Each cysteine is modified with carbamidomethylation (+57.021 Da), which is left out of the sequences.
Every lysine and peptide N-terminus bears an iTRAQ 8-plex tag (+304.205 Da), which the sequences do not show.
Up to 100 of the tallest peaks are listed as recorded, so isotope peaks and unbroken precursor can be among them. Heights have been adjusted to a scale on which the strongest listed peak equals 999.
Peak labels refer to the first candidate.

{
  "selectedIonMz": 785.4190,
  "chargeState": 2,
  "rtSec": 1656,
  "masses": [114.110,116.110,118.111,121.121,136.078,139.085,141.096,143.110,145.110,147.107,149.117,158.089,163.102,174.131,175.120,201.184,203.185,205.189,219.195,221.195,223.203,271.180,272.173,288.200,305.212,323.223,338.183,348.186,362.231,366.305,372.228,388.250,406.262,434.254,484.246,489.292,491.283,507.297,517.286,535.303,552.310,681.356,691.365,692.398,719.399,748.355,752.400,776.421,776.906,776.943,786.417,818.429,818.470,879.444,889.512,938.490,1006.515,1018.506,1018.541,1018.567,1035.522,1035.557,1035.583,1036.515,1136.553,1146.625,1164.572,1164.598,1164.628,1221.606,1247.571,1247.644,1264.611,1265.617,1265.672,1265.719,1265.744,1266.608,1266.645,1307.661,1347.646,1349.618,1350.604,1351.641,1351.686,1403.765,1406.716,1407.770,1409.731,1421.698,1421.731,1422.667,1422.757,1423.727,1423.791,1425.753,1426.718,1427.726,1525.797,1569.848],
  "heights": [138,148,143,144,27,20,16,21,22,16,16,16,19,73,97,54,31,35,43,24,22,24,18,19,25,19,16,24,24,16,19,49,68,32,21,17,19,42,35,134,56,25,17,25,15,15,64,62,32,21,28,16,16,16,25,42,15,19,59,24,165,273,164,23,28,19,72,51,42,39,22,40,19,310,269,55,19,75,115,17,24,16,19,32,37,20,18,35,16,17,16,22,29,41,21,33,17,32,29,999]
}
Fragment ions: [(114.110, "reporter"), (116.110, "reporter"), (118.111, "reporter"), (121.121, "reporter"), (136.078, "Y immonium"), (175.120, "y1"), (271.180, "y2-NH3"), (288.200, "y2"), (305.212, "cleaved tag"), (372.228, "y3-NH3"), (406.262, "b1"), (484.246, "internal PSVAE"), (517.286, "b2-H2O"), (535.303, "b2"), (552.310, "y4"), (681.356, "y5"), (719.399, "b4"), (752.400, "y6"), (776.421, "precursor-H2O++"), (776.906, "precursor-NH3++"), (818.470, "b5"), (889.512, "b6"), (938.490, "y8"), (1018.506, "y9-NH3"), (1018.541, "b7"), (1035.557, "y9"), (1164.598, "y10"), (1264.611, "b9-H2O"), (1569.848, "precursor")]
Candidate: TEPSVAEYTIR, probability 99%
PTMs: only the fixed ones; Monoisotopic mass: 1568.8353 Da; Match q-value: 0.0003; Source protein: DnaJ homolog subfamily C member 3 (DNAJC3, A0ABI7Y6E4); Observed mass: 1568.823 Da; Stretches of unproven order: Y8-T9

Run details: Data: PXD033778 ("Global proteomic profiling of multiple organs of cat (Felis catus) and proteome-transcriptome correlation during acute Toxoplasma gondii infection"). The sample analysed here came from Felis catus. The protease here was trypsin. The peptides were measured on TripleTOF 5600.